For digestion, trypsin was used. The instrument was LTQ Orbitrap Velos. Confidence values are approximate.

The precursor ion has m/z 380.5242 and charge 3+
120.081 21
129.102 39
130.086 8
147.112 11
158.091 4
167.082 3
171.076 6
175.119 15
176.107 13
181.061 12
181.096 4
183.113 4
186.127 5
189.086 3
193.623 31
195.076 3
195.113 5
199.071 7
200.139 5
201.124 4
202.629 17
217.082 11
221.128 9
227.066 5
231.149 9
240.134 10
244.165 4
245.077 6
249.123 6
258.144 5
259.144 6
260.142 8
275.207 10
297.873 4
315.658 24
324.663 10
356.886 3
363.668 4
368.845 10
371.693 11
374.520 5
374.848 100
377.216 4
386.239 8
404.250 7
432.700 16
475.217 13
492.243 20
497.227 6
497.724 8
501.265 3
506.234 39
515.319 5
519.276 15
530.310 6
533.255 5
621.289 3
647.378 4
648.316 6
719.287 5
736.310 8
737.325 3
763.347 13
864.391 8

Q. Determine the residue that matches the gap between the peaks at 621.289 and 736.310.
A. They sit 115.021 apart, and that matches aspartate (D) (residue mass 115.027).

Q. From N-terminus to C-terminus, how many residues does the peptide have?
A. Its length is 9 residues.

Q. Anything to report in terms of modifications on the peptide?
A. No.

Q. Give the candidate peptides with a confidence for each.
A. {"KFTDEDEKK": 0.99}

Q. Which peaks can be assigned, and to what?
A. 120.08 = imm. F, 129.10 = y1-H2O, 130.09 = y1-NH3, 147.11 = y1, 189.09 = int. TD-CO, 193.62 = y3-H2O^2, 199.07 = int. TD-H2O, 202.63 = y3^2, 217.08 = int. TD, 221.13 = int. FT-CO, 227.07 = int. DE-H2O, 240.13 = int. EK-H2O, 245.08 = int. DE, 249.12 = int. FT, 258.14 = int. EK, 259.14 = b2-NH3, 260.14 = y4^2, 275.21 = y2, 315.66 = y5-H2O^2, 324.66 = y5^2, 374.52 = parent-H2O^3, 374.85 = parent-NH3^3, 377.22 = b3, 386.24 = y3-H2O, 404.25 = y3, 432.70 = y7^2, 475.22 = b4-NH3, 492.24 = b4, 497.23 = b8^2, 497.72 = y8-NH3^2, 501.27 = y4-H2O, 506.23 = y8^2, 519.28 = y4, 621.29 = b5, 648.32 = y5, 719.29 = b6-NH3, 736.31 = b6, 763.35 = y6, 864.39 = y7

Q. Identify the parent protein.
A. 3-oxoacyl-[acyl-carrier protein] reductase (MGAL_10B014981, A0A8B6BE10), residues 52 to 60.